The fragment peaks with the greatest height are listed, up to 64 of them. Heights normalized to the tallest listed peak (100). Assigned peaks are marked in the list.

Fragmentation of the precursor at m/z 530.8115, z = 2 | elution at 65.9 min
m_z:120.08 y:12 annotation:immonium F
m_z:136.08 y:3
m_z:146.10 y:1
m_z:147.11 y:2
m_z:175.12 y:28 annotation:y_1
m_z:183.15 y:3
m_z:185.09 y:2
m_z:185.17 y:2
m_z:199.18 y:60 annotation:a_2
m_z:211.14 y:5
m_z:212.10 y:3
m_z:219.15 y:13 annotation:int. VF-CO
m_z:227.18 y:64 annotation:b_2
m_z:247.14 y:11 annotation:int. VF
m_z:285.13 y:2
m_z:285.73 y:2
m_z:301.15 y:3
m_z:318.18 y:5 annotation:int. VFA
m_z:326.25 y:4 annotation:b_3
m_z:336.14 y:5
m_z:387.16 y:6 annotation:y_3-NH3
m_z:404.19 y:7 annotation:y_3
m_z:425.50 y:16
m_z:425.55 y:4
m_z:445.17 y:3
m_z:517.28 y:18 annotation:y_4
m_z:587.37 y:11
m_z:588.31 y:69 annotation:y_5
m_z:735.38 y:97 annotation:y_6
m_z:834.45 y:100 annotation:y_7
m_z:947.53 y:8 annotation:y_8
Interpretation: LLVFAINDR, high
Molecular formula: C49H81N13O13
Intensity explained: 88%
Cleavages seen: 7 of 8
Order taken from the database: N7-D8

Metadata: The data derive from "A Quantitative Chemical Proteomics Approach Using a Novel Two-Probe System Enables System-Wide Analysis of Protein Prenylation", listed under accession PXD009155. Species in the dataset: Homo sapiens and Mus musculus. Proteins were proteolysed with trypsin. The peptides were measured on Q Exactive.